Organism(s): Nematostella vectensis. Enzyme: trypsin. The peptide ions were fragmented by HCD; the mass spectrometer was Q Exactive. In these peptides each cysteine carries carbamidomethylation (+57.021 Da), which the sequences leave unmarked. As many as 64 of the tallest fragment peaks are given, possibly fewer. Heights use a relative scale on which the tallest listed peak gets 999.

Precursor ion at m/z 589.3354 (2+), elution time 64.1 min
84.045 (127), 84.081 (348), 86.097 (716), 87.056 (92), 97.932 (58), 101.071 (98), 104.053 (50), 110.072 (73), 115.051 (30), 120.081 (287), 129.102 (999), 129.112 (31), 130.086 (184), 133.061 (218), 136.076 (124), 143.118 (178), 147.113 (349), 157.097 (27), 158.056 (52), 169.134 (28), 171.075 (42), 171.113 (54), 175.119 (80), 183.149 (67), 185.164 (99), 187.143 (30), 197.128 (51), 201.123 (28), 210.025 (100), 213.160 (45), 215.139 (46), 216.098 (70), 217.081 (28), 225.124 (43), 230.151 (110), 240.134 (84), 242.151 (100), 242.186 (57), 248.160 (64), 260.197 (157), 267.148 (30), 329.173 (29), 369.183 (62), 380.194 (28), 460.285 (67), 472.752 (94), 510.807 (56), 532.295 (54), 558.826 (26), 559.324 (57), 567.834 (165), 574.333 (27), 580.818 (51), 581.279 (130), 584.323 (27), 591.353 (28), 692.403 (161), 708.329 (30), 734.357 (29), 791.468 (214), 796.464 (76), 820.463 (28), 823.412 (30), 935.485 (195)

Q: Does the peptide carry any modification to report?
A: Yes, this peptide carries carbamylation on the N-terminus.

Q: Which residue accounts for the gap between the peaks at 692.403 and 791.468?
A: The residue mass of valine (V) is 99.068, which matches the gap of 99.065.

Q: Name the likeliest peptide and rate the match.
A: (carb)-NTKVTMTVLK
Estimated confidence: probable, 90%

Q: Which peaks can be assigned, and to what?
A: 84.081 (imm(K-NH3)), 86.097 (imm(L/I)), 87.056 (imm(N)), 104.053 (imm(M)), 129.102 (y1-H2O), 130.086 (y1-NH3), 147.113 (y1), 158.056 (b1), 242.186 (y2-H2O), 260.197 (y2), 460.285 (y8²⁺), 510.807 (y9²⁺), 580.818 (parent-NH3²⁺), 591.353 (y5), 692.403 (y6), 791.468 (y7)

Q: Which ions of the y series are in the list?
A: y1, y2, y5, y6, y7, y8 and y9.

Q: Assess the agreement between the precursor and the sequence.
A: Theory gives m/z 589.3341; the error is then +2.2 ppm.

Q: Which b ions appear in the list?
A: b1.

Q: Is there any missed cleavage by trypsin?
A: It contains 1, located after K3.